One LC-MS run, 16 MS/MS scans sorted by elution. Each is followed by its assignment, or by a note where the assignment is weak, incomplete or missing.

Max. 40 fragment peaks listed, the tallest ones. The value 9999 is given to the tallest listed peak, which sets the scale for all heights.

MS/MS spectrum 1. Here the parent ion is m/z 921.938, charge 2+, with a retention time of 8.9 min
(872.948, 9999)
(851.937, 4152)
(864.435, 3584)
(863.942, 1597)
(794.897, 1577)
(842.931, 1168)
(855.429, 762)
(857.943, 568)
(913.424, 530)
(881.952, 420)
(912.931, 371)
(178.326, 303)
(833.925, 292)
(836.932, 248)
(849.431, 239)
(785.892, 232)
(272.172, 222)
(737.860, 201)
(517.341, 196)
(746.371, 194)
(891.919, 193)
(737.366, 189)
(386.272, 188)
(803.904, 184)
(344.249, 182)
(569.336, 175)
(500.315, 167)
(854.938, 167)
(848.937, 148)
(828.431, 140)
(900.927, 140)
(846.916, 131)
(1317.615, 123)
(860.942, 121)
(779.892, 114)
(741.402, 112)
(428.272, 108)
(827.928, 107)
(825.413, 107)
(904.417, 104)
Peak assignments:
- 272.172: y2 +PR
- 428.272: y3 +R
- 741.402: y6 +PSE
- 828.431: y7 +S
- 386.272: b1 +(tmt)-R
- 500.315: b2 +N
- 569.336: b3-H3PO4
- 1317.615: b11-H3PO4
- 737.366: b12-H3PO4++
- 785.892: b13-H3PO4++
- 872.948: p-H3PO4++
- 912.931: p-H2O++
- 913.424: p-NH3++
Call: (tmt)-RNS(ph)SSSSSPSERPR (25%) or (tmt)-RNSSSSS(ph)SPSERPR (25%) or (tmt)-RNSSSS(ph)SSPSERPR (15%) or (tmt)-RNSS(ph)SSSSPSERPR (15%)

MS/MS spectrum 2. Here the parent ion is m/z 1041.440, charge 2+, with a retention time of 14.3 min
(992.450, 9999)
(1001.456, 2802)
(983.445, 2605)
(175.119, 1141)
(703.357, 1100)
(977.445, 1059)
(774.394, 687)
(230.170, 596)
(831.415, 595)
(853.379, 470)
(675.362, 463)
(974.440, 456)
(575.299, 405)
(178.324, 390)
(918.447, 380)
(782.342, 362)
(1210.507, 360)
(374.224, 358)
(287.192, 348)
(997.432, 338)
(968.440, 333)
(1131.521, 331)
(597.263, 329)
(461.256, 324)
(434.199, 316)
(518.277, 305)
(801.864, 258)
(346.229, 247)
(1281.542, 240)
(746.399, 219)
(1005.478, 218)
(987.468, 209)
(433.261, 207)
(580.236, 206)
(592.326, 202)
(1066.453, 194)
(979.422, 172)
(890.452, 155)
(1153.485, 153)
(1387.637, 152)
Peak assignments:
- 175.119: y1 +R
- 434.199: y4 +GSD
- 597.263: y5 +Y
- 782.342: y7 +GQ
- 853.379: y8 +A
- 287.192: b1 +(tmt)-G
- 374.224: b2 +S
- 461.256: b3 +S
- 518.277: b4 +G
- 575.299: b5 +G
- 703.357: b6 +Q
- 774.394: b7 +A
- 831.415: b8 +G
- 918.447: b9 +S
- 1005.478: b10 +S
- 580.236: y5-NH3
- 979.422: y10-H3PO4
- 1066.453: y11-H3PO4
- 1153.485: y12-H3PO4
- 1210.507: y13-H3PO4
- 1281.542: y14-H3PO4
- 987.468: b10-H2O
- 1131.521: b12-H3PO4
- 1387.637: b15-H3PO4
- 346.229: a2
- 433.261: a3
- 675.362: a6
- 746.399: a7
- 890.452: a9
- 992.450: p-H3PO4++
- 230.170: cleaved tag
Call: (tmt)-GSSGGQAGSSGS(ph)AGQYGSDR (65%) or (tmt)-GSSGGQAGSS(ph)GSAGQYGSDR (30%)

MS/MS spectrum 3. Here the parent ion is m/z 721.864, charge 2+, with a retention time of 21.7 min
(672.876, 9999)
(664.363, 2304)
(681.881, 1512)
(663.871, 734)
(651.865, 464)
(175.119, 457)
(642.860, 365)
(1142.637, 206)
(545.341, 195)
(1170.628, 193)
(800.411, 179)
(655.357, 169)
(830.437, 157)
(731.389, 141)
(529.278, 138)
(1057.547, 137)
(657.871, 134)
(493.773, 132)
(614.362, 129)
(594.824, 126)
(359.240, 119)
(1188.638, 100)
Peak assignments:
- 175.119: y1 +R
- 359.240: y3 +AL
- 545.341: y5 +SV
- 731.389: b4
- 614.362: y6-H3PO4
- 830.437: y8-H3PO4
- 493.773: y9-H3PO4++
- 800.411: b5-H3PO4
- 1057.547: b8-H3PO4
- 529.278: b8-H3PO4++
- 1170.628: b9-H3PO4
- 672.876: p-H3PO4++
Call: (tmt)-ERSES(ph)SVALR (95%)
Bond coverage: 4 of 9
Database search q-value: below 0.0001
Order taken from the database: E1-E4, S6-V7, A8-L9

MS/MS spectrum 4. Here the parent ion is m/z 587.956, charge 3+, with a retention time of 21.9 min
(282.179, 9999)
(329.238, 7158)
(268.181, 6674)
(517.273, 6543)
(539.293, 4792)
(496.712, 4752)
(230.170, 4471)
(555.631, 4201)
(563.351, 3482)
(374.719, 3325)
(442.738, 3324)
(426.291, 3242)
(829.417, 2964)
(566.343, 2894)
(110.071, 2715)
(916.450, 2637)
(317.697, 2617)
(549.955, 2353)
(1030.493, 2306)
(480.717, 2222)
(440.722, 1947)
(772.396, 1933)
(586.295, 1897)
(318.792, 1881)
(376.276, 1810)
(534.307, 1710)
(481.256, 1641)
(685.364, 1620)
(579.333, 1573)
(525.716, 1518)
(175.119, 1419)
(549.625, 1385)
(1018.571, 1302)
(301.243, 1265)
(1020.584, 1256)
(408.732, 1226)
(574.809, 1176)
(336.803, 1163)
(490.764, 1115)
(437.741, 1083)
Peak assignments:
- 175.119: y1 +R
- 517.273: y5
- 329.238: b1 +(tmt)-V
- 426.291: b2 +P
- 563.351: b3 +H
- 282.179: b3++
- 317.697: b4++ +A
- 374.719: b5++ +N
- 586.295: y6-H3PO4
- 685.364: y7-H3PO4
- 772.396: y8-H3PO4
- 829.417: y9-H3PO4
- 916.450: y10-H3PO4
- 1030.493: y11-H3PO4
- 437.741: b7-H2O++
- 481.256: b8-H2O++
- 301.243: a1
- 110.071: imm. H
- 230.170: cleaved tag
Call: (tmt)-VPHANSGSVS(ph)PSASR (98%)
Bond coverage: 7 of 14
Order taken from the database: S6-S10, P11-S14

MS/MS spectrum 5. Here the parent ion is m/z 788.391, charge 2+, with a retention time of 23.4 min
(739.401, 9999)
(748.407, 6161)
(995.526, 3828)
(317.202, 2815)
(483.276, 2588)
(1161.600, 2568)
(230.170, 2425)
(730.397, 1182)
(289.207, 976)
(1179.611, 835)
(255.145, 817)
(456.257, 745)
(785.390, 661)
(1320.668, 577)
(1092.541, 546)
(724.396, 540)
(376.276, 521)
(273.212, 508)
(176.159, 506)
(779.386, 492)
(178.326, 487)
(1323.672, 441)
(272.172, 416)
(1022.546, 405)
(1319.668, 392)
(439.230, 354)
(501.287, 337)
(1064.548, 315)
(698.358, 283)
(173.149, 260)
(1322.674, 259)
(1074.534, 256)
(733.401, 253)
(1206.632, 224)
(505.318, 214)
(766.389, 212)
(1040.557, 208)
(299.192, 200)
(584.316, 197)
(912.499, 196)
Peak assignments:
- 272.172: y2 +PR
- 456.257: y4 +PS
- 584.316: y5 +Q
- 698.358: y6 +N
- 785.390: y7 +S
- 995.526: y9 +PI
- 317.202: b1 +(tmt)-S
- 255.145: y2-NH3
- 439.230: y4-NH3
- 1064.548: y10-H3PO4
- 1161.600: y11-H3PO4
- 483.276: b3-H3PO4
- 1022.546: b8-H3PO4
- 1206.632: b10-H3PO4
- 289.207: a1
- 739.401: p-H3PO4++
- 779.386: p-H2O++
- 230.170: cleaved tag
Call: (tmt)-SPS(ph)PISNQPSPR (95%)
Bond coverage: 7 of 11
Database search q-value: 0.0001
Order taken from the database: P2-S3, P4-I5, P9-S10, P11-R12

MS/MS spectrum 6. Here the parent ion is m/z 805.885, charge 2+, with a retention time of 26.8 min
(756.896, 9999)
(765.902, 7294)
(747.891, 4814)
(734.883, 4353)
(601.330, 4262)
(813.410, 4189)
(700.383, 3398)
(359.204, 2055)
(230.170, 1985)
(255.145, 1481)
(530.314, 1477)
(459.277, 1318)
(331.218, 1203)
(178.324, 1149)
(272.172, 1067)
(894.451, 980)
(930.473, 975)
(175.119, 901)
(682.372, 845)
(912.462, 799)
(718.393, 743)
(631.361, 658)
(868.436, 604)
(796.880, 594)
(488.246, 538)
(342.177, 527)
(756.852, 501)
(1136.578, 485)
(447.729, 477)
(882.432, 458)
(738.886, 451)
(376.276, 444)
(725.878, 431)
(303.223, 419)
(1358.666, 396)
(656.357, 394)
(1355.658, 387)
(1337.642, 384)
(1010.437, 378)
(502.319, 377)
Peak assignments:
- 175.119: y1 +R
- 272.172: y2 +P
- 359.204: y3 +S
- 488.246: y4 +E
- 601.330: y5 +L
- 813.410: y7 +PD
- 331.218: b1 +(tmt)-T
- 459.277: b2 +Q
- 530.314: b3 +A
- 631.361: b4 +T
- 1010.437: b7 +S(ph)PD
- 255.145: y2-NH3
- 342.177: y3-NH3
- 882.432: y8-H3PO4
- 700.383: b5-H3PO4
- 912.462: b7-H3PO4
- 303.223: a1
- 502.319: a3
- 756.896: p-H3PO4++
- 796.880: p-H2O++
- 230.170: cleaved tag
Call: (tmt)-TQATS(ph)PDLESPR (99%)
Bond coverage: 10 of 11
Order taken from the database: P6-D7

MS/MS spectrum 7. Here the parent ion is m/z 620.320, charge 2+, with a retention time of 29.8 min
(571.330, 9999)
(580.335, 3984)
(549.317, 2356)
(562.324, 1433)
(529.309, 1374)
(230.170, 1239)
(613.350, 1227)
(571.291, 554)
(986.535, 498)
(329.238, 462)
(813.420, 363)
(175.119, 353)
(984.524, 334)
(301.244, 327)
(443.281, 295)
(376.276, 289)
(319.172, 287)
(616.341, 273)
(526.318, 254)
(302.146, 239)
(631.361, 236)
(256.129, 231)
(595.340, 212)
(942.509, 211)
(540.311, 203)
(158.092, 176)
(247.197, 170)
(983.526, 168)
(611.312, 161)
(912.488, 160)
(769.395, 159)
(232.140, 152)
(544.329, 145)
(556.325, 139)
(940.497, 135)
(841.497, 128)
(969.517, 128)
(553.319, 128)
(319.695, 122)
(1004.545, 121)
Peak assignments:
- 175.119: y1 +R
- 232.140: y2 +G
- 319.172: y3 +S
- 529.309: y5 +PI
- 329.238: b1 +(tmt)-V
- 443.281: b2 +N
- 544.329: b3 +T
- 158.092: y1-NH3
- 302.146: y3-NH3
- 813.420: y8-H3PO4
- 526.318: b3-H2O
- 613.350: b4-H3PO4
- 301.244: a1
- 571.330: p-H3PO4++
- 611.312: p-H2O++
- 230.170: cleaved tag
Call: (tmt)-VNTS(ph)PISGR (85%) or (tmt)-VNT(ph)SPISGR (10%)
Bond coverage: 7 of 8
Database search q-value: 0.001
Order taken from the database: P5-I6

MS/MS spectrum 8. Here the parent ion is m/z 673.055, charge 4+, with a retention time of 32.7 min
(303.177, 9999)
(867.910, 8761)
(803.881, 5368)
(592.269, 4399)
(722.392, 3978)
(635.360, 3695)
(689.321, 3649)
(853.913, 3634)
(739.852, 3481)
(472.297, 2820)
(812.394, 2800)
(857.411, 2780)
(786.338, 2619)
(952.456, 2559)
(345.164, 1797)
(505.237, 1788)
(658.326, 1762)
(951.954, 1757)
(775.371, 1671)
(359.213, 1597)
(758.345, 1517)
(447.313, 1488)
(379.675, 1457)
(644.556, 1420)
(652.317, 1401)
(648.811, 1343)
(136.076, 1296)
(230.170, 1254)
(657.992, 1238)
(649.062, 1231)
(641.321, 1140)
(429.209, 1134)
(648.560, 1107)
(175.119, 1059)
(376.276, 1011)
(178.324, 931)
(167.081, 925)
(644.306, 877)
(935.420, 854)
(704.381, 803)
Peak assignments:
- 175.119: y1 +R
- 303.177: y2 +Q
- 505.237: y4 +SD
- 592.269: y5 +S
- 689.321: y6 +P
- 345.164: y6++
- 359.213: b1 +(tmt)-E
- 472.297: b2 +L
- 635.360: b3 +Y
- 722.392: b4 +S
- 739.852: b11++
- 775.371: b12++ +A
- 803.881: b13++ +G
- 867.910: b14++ +Q
- 758.345: y7-H3PO4
- 379.675: y7-H3PO4++
- 857.411: y8-H3PO4
- 429.209: y8-H3PO4++
- 935.420: y18-H3PO4++
- 704.381: b4-H2O
- 951.954: b16-H3PO4++
- 648.560: p-H3PO4++++
- 136.076: imm. Y
- 230.170: cleaved tag
- 648.811: p-H3PO4++++ iso1
- 649.062: p-H3PO4++++ iso2
- 952.456: b16-H3PO4++ iso1
Call: (tmt)-ELYSPSGERDDAGQVS(ph)PSSDQR (99%)
Bond coverage: 13 of 21
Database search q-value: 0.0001
Order taken from the database: P5-D11, V15-S16, S19-D20

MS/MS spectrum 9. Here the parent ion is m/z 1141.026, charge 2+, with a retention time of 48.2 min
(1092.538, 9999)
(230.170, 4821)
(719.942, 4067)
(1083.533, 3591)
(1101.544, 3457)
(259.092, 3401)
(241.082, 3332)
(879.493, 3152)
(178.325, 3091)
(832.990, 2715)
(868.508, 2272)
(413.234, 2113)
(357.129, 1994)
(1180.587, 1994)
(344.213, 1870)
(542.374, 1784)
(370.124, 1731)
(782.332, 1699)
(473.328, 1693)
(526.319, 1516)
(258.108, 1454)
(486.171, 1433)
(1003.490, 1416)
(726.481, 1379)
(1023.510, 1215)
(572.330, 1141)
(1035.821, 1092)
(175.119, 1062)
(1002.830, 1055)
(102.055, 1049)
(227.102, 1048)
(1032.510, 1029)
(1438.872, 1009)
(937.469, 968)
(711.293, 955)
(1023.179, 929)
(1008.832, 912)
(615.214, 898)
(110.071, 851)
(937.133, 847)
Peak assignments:
- 175.119: y1 +R
- 572.330: y4 +HFL
- 879.493: y7 +GLH
- 1180.587: y10 +GED
- 344.213: b1 +(tmt)-N
- 413.234: b2-H3PO4
- 526.319: b3-H3PO4
- 1003.490: b8-H3PO4
- 102.055: imm. E
- 110.071: imm. H
- 230.170: cleaved tag
Call: (tmt)-NS(ph)ITSSSDGEDGLHHFLR (85%)
Bond coverage: 5 of 17
Order taken from the database: S2-D8, G9-D11, G12-H14, H15-L17

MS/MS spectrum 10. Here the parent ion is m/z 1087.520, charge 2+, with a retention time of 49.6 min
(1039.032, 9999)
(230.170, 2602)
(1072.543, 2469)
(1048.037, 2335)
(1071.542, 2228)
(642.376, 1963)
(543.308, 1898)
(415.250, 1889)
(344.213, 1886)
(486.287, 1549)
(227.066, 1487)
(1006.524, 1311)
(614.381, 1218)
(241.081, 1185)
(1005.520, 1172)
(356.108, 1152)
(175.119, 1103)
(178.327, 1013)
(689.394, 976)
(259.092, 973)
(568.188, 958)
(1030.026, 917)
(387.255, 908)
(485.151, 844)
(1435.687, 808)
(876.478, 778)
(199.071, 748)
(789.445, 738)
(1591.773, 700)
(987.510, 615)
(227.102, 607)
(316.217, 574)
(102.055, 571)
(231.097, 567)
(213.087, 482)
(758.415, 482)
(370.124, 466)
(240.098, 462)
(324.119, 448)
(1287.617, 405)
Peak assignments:
- 175.119: y1 +R
- 689.394: y7
- 344.213: b1 +(tmt)-N
- 415.250: b2 +A
- 486.287: b3 +A
- 543.308: b4 +G
- 642.376: b5 +V
- 789.445: b6 +F
- 876.478: b7 +S
- 1005.520: b8 +E
- 758.415: y8-H3PO4
- 1071.542: y11-H3PO4
- 1287.617: y13-H3PO4
- 987.510: b8-H2O
- 316.217: a1
- 387.255: a2
- 614.381: a5
- 102.055: imm. E
- 230.170: cleaved tag
- 1006.524: b8 iso1
- 1072.543: y11-H3PO4 iso1
Call: (tmt)-NAAGVFSEPSES(ph)TGAITAR (85%) or (tmt)-NAAGVFSEPS(ph)ESTGAITAR (5%)
Bond coverage: 10 of 18
Order taken from the database: P9-S12, T13-A18

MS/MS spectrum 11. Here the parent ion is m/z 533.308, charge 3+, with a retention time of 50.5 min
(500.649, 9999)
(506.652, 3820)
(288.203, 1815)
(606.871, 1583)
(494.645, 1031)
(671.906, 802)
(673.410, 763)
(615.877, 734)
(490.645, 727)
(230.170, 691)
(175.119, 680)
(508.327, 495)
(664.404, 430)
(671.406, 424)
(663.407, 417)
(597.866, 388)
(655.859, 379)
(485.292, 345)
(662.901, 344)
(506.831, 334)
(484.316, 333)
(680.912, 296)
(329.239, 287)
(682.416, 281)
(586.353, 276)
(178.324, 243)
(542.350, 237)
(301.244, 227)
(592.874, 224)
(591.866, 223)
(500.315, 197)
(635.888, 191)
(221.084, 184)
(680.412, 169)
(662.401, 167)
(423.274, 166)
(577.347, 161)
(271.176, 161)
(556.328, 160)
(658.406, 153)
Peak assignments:
- 175.119: y1 +R
- 288.203: y2 +L
- 423.274: y5++ +K(tmt)AE
- 508.327: y7++ +AV
- 329.239: b1 +(tmt)-V
- 655.859: b8++
- 271.176: y2-NH3
- 586.353: y9-H3PO4++
- 485.292: b3-H3PO4
- 556.328: b4-H3PO4
- 506.831: b6-H3PO4++
- 542.350: b7-H3PO4++
- 606.871: b8-H3PO4++
- 663.407: b9-H3PO4++
- 301.244: a1
- 500.649: p-H3PO4+++
- 230.170: cleaved tag
Call: (tmt)-VSS(ph)AVK(tmt)AELR (55%) or (tmt)-VS(ph)SAVK(tmt)AELR (45%)

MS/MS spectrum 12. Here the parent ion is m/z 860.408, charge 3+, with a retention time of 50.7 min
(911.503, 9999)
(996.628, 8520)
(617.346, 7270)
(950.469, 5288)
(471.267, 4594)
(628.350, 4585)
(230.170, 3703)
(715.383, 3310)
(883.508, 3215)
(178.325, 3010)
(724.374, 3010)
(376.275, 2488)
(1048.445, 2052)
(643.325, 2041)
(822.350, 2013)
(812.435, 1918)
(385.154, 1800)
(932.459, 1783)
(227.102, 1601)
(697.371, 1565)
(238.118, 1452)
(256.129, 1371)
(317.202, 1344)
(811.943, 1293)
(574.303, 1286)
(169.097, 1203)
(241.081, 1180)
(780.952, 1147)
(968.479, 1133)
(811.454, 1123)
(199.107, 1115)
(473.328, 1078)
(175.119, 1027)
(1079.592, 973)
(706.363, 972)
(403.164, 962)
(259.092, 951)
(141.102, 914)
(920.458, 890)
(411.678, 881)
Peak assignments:
- 175.119: y1 +R
- 471.267: y5
- 822.350: y8 +PSS(ph)
- 411.678: y8++
- 1048.445: y10 +PE
- 317.202: b1 +(tmt)-S
- 628.350: b4 +PVD
- 715.383: b5 +S
- 812.435: b6 +P
- 911.503: b7 +V
- 1079.592: b9 +PA
- 724.374: y8-H3PO4
- 403.164: y8-NH3++
- 950.469: y10-H3PO4
- 697.371: b5-H2O
- 883.508: a7
- 141.102: int(PA-CO)
- 169.097: int(PA)
- 199.107: int(PE-CO)
- 227.102: int(PE)
- 238.118: int(PAS-H2O)
- 256.129: int(PAS)
- 230.170: cleaved tag
Call: (tmt)-SPVDSPVPASM(ox)FAPEPSS(ph)PGAAR (80%) or (tmt)-SPVDSPVPASM(ox)FAPEPS(ph)SPGAAR (10%)

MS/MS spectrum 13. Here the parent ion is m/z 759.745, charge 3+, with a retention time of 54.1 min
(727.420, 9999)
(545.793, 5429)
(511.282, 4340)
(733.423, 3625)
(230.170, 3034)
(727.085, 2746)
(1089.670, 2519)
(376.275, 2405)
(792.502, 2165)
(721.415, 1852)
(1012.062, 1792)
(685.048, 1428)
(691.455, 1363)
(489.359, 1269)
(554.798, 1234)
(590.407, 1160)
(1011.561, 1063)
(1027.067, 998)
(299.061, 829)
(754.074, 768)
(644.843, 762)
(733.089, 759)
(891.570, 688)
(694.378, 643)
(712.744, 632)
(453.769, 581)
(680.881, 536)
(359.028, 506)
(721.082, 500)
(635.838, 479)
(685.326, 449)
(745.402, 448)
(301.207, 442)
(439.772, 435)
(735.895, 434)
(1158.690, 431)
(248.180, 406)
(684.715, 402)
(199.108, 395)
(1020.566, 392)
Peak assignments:
- 376.275: y1 +K(tmt)
- 489.359: y2 +L
- 590.407: y3 +T
- 691.455: y4 +T
- 792.502: y5 +T
- 891.570: y6 +V
- 1089.670: y8 +PT
- 301.207: b1 +(tmt)-A
- 453.769: b4++ +C(mmts)K(tmt)V
- 511.282: b5++ +D
- 1158.690: y9-H3PO4
- 545.793: b6-H3PO4++
- 644.843: b8-H3PO4++
- 694.378: b9-H3PO4++
- 727.085: p-H3PO4+++
- 754.074: p-NH3+++
- 199.108: int(PT)
- 230.170: cleaved tag
Call: (tmt)-AC(mmts)K(tmt)VDS(ph)PTVTTTLK(tmt) (98%)
Bond coverage: 10 of 13
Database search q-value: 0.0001
Order taken from the database: C2-V4, P7-T8

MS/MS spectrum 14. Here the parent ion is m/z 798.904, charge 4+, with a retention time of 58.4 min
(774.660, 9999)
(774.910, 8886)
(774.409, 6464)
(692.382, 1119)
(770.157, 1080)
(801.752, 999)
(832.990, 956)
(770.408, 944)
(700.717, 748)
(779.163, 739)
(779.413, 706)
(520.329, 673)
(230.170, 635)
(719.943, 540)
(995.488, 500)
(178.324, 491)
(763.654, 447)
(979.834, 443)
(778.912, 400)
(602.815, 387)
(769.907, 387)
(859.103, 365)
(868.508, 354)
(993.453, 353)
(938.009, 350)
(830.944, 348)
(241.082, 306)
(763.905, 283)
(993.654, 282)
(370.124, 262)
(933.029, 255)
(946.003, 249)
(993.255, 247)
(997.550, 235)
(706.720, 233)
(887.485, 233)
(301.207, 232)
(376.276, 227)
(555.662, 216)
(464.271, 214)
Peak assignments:
- 376.276: y1 +K(tmt)
- 520.329: y3 +SG
- 602.815: y9++
- 774.409: y12++ +TIE
- 830.944: y13++ +L
- 887.485: y14++ +L
- 938.009: y15++ +T
- 301.207: b1 +(tmt)-A
- 464.271: b2 +Y
- 692.382: b4 +ID
- 779.413: b5 +S
- 995.488: b7 +TD
- 946.003: b15-H3PO4++
- 230.170: cleaved tag
- 774.910: y12++ iso1
Call: (tmt)-AYIDSTDS(ph)RTLLTIENANRNDSGK(tmt) (80%) or (tmt)-AYIDSTDSRT(ph)LLTIENANRNDSGK(tmt) (15%)

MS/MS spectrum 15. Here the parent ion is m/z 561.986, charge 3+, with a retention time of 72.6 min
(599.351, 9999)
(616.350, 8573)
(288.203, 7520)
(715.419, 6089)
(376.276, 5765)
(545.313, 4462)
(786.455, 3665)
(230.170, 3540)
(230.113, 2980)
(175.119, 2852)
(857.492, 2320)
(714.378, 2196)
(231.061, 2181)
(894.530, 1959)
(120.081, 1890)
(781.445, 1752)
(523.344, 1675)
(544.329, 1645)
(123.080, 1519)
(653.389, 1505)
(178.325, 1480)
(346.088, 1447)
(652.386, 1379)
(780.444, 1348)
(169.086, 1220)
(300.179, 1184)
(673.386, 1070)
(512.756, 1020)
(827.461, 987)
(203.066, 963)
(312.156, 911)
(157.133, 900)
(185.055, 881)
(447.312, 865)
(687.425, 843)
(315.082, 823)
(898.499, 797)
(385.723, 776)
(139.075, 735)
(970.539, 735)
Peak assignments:
- 175.119: y1 +R
- 288.203: y2 +L
- 599.351: y5 +PVD
- 300.179: y5++
- 714.378: y6 +D
- 827.461: y7 +L
- 898.499: y8 +A
- 545.313: b3 +(tmt)-ISD
- 616.350: b4 +A
- 715.419: b5 +V
- 786.455: b6 +A
- 857.492: b7 +A
- 687.425: a5
- 185.055: int(SD-H2O)
- 203.066: int(SD)
- 312.156: int(DPV)
- 230.170: cleaved tag
Call: (tmt)-ISDAVAALDPVDLR (99%)
Bond coverage: 9 of 13
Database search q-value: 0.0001
Order taken from the database: I1-D3, P10-D12

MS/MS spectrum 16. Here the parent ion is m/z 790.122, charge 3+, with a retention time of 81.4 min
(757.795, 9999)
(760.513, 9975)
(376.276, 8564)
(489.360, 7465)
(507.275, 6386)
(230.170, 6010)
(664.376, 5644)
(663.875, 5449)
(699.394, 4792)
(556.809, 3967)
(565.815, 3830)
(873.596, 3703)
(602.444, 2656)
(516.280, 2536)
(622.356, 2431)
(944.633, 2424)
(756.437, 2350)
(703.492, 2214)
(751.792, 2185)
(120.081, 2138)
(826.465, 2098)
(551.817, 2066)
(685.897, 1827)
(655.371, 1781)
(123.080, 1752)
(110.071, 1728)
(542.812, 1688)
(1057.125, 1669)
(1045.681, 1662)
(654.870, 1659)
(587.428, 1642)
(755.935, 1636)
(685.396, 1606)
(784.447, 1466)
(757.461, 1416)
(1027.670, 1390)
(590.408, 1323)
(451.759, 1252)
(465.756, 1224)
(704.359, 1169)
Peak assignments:
- 376.276: y1 +K(tmt)
- 489.360: y2 +L
- 602.444: y3 +I
- 703.492: y4 +T
- 760.513: y5 +G
- 873.596: y6 +L
- 944.633: y7 +A
- 587.428: b1 +(tmt)-K(tmt)
- 465.756: b4++ +HGC(mmts)
- 516.280: b5++ +T
- 565.815: b6++ +V
- 622.356: b7++ +L
- 1027.670: y8-H3PO4
- 507.275: b5-H2O++
- 556.809: b6-H2O++
- 663.875: b8-H3PO4++
- 699.394: b9-H3PO4++
- 755.935: b10-H3PO4++
- 757.461: p-H3PO4+++
- 784.447: p-NH3+++
- 110.071: imm. H
- 230.170: cleaved tag
- 664.376: b8-H3PO4++ iso1
- 756.437: b10-H3PO4++ iso1
Call: (tmt)-K(tmt)HGC(mmts)TVLT(ph)ALGTILK(tmt) (95%)
Bond coverage: 12 of 14
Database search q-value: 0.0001
Order taken from the database: H2-C4

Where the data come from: Organism(s): Mus musculus. Sample conditions: strain: C57BL/6J; material: quadriceps muscle; extract: TiO2 phosphopeptide enrichment (acetyl-lysine flow-through); sex: male; mixed groups: young, aged, aged + Corylin, pooled reference. The proteins were cleaved with trypsin. The instrument in this experiment was Orbitrap Fusion Lumos.